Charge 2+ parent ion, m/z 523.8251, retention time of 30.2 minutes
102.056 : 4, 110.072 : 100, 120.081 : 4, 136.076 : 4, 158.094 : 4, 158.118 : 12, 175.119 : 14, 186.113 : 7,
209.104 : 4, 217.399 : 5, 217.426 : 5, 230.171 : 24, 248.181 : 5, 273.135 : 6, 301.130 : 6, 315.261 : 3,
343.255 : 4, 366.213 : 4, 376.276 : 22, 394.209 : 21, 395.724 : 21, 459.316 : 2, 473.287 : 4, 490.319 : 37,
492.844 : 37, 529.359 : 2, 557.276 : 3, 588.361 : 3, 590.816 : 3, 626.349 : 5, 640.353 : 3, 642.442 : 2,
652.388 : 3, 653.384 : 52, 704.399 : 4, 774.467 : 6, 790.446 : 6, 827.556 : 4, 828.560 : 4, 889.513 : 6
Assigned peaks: 102.056 (immonium E) | 158.094 (y1-17) | 175.119 (y1) | 230.171 (tag ion) | 315.261 (a1) | 343.255 (b1) | 529.359 (b3) | 642.442 (b4) | 704.399 (y6)
Call: [TMT6plex]-IVSITER [fairly confident, 85%]; alternatively [TMT6plex]-LVSLTER [doubtful, 5%]
Calculated mass: 1045.6334 Da
Precursor error: +2.1 ppm
Explained intensity: 13%
Bonds covered: 4 of 6
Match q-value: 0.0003
Measured neutral mass: 1045.636 Da
Stretches of unproven order: V2-S3, T5-E6

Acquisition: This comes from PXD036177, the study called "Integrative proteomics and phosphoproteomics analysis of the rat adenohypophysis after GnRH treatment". Derived from Rattus norvegicus. Conditions of this sample: material: adenohypophysis; multiplexed conditions: negative control and GnRH (gonadorelin) treated. The digesting enzyme was trypsin. For these measurements the instrument was Q Exactive HF and fragmentation was done by HCD.